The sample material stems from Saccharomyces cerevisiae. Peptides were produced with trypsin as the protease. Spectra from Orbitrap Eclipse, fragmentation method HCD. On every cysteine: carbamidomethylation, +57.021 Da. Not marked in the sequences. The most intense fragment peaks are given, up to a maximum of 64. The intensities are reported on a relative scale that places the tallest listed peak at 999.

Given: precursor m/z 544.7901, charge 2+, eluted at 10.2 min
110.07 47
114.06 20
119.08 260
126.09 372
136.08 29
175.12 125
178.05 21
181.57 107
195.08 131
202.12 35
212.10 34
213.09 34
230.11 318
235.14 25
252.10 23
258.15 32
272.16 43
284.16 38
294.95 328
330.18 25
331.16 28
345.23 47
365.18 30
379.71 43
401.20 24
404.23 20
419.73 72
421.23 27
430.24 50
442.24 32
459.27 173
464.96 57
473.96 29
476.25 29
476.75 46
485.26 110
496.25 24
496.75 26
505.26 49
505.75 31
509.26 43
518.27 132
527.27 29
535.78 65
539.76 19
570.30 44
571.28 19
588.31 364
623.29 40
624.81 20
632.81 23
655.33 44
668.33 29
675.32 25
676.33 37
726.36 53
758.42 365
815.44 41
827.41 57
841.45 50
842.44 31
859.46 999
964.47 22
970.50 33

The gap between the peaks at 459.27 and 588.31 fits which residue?
Gap: 129.04 | Match: glutamate (E) | Residue mass: 129.04

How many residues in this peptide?
Number of residues: 8.

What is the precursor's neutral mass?
A neutral mass of 1087.566 Da follows from (m/z − 1.00728) × 2.

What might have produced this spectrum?
TQTK[Acetyl]ENK[Acetyl]R (prob. 90%)

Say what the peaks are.
mz,ion
126.09,Imm-K(ac)-NH3
175.12,y1
202.12,a2
212.10,b2-H2O
213.09,b2-NH3
230.11,b2
272.16,internal TK[Acetyl]
331.16,b3
345.23,y2
379.71,y5²⁺
401.20,internal TK[Acetyl]E
421.23,y6-H2O²⁺
430.24,y6²⁺
442.24,y3-NH3
459.27,y3
485.26,y7-H2O²⁺
535.78,prec-H2O²⁺
570.30,y4-H2O
571.28,y4-NH3
588.31,y4
758.42,y5
841.45,y6-H2O
842.44,y6-NH3
859.46,y6
970.50,y7-NH3

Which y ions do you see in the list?
y1, y2, y3, y4, y5 and y6.

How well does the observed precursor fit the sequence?
The theoretical value, m/z 544.7884, yields a relative error of +3.2 ppm.

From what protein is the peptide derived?
26S proteasome regulatory subunit RPN8 (RPN8, Q08723), residues 25 to 32.

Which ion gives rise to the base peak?
At m/z 859.46: y6, corresponding to the last 6 residues (TKENKR), charge 1+.